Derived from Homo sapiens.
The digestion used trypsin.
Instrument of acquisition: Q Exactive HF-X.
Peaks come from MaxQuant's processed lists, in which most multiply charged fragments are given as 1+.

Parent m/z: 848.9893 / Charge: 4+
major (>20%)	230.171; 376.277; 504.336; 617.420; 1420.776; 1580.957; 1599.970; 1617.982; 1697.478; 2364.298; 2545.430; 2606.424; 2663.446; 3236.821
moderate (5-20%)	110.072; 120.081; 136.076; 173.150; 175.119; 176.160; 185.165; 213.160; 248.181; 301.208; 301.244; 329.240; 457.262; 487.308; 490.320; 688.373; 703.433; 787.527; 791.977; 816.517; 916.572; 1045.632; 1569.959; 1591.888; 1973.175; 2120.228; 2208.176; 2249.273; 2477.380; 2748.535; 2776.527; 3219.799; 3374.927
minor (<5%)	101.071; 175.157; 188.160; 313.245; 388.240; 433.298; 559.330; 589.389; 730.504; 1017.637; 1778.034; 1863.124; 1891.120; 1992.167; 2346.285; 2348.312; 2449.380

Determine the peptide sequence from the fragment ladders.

Precursor record: m/z 848.9893 | charge 4+ | neutral mass 3391.928 Da.

Reading from the C-terminal end, the y series starts at water plus a proton (19.018):
y1 376.277: +357.259 = K(+229.16)
y2 504.336: +128.059 = Q
y3 617.420: +113.084 = L/I
y4 730.504: +113.084 = L/I
y5 787.527: +57.023 = G
y6 916.572: +129.045 = E
y 1973.175: +1056.603 = a gap that this step does not resolve
y 2348.312: +375.137 = a gap that this step does not resolve
Last y ion to whole peptide (MH+): 1044.62 = a gap that this step does not resolve

Starting from a proton (1.007), the b series reads from the N-terminus:
b1 329.240: +328.233 = V with the terminal +229.16
b3 559.330: +230.090 = a gap that may be E + T, or M + V (this step gives no order)
b4 688.373: +129.043 = E
b5 1045.632: +357.259 = K(+229.16)
b 1420.776: +375.144 = a gap that this step does not resolve
b 1778.034: +357.258 = K(+229.16)
b 1891.120: +113.086 = L/I
b 1992.167: +101.047 = T
b 2120.228: +128.061 = Q
b 2249.273: +129.045 = E
b 2364.298: +115.025 = D
b 2477.380: +113.082 = L/I
b 2606.424: +129.044 = E
b 2663.446: +57.022 = G
b 2776.527: +113.081 = L/I
Delta (MH+ - H2O - last b): 598.40 = a gap that this step does not resolve

Putting the steps together: [TMT6plex]-V{230.090}EK[TMT6plex]{375.144}K[TMT6plex]LTQEDLEGLLQK[TMT6plex]. This is not a full sequence. Read L as L or I.

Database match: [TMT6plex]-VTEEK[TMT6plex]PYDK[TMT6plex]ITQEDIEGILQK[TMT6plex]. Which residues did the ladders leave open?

TE accounts for the 230.090 gap (calc. 230.090).
PYD accounts for the 375.144 gap (calc. 375.143).
Calculated mass 3391.926 Da; observed 3391.928 Da.

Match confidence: 0.99
Assignments:
* 101.071 = immonium Q
* 136.076 = immonium Y
* 230.171 = intact tag
* 301.244 = a1
* 329.240 = b1
* 376.277 = y1
* 487.308 = y2-NH3
* 504.336 = y2
* 559.330 = b3
* 617.420 = y3
* 688.373 = b4
* 730.504 = y4
* 787.527 = y5
* 916.572 = y6
* 1017.637 = a5
* 1045.632 = b5
* 1420.776 = b8
* 1778.034 = b9
* 1863.124 = a10
* 1891.120 = b10
* 1973.175 = y13
* 1992.167 = b11
* 2120.228 = b12
* 2249.273 = b13
* 2346.285 = b14-H2O
* 2348.312 = y16
* 2364.298 = b14
* 2449.380 = a15
* 2477.380 = b15
* 2606.424 = b16
* 2663.446 = b17
* 2748.535 = a18
* 2776.527 = b18